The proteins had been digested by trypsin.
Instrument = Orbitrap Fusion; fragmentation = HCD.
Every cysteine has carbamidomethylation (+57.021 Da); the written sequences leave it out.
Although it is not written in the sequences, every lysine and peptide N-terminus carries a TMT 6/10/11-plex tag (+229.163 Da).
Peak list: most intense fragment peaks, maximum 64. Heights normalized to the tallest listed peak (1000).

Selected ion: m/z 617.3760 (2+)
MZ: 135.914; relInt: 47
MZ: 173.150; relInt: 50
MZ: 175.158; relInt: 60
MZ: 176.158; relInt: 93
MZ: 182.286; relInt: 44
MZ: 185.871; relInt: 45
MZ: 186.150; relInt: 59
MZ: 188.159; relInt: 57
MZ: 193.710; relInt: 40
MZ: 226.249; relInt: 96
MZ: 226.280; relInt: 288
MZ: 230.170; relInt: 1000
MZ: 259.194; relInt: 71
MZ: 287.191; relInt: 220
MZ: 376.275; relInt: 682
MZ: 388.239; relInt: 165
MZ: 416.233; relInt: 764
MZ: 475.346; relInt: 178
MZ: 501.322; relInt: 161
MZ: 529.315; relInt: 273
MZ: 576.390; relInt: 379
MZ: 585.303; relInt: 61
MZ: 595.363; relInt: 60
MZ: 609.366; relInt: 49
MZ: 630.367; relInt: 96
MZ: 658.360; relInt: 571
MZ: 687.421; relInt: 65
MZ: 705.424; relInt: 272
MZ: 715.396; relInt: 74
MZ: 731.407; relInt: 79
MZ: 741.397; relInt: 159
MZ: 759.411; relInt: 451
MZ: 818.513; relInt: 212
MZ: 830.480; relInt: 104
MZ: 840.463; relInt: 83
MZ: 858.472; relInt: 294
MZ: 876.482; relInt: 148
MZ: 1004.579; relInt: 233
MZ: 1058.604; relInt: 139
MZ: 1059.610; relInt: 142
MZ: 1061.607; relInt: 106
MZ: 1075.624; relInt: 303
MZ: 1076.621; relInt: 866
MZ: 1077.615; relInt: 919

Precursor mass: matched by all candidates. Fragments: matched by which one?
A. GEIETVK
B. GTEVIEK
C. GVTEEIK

A; GEIETVK.

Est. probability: 0.99
Identified fragments:
tag ion	230.170
a1	259.194
b1	287.191
y1	376.275
a2	388.239
b2	416.233
y2	475.346
a3	501.322
b3	529.315
y3	576.390
a4	630.367
b4	658.360
y4-H2O	687.421
y4	705.424
a5	731.407
b5-H2O	741.397
b5	759.411
y5	818.513
a6	830.480
b6-H2O	840.463
b6	858.472